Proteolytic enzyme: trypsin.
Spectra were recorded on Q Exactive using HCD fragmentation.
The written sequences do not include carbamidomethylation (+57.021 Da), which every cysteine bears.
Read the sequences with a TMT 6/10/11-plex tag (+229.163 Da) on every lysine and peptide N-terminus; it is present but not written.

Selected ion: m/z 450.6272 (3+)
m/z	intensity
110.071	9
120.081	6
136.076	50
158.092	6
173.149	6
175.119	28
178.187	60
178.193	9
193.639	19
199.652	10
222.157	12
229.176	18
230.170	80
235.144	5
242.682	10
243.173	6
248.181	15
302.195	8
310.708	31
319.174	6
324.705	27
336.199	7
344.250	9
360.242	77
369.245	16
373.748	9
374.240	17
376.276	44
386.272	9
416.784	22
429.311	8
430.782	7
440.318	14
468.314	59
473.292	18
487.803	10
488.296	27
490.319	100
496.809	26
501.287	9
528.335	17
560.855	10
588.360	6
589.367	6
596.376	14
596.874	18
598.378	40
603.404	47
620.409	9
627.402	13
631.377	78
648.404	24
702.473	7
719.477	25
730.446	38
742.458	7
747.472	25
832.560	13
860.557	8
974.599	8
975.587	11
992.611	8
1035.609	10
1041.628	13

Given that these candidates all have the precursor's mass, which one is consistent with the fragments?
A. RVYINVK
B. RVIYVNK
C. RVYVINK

Answer: C

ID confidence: 99%
Peak annotations:
imm. Y: 136.076
b1++: 193.639
tag ion: 230.170
b2++: 243.173
b3++: 324.705
b4++: 374.240
y1: 376.276
b1: 386.272
b5++: 430.782
b2-NH3: 468.314
y2-NH3: 473.292
b6++: 487.803
y2: 490.319
y3: 603.404
a3: 620.409
b3-NH3: 631.377
b3: 648.404
y4: 702.473
a4: 719.477
b4-NH3: 730.446
b4: 747.472
a5: 832.560
b5: 860.557
b6: 974.599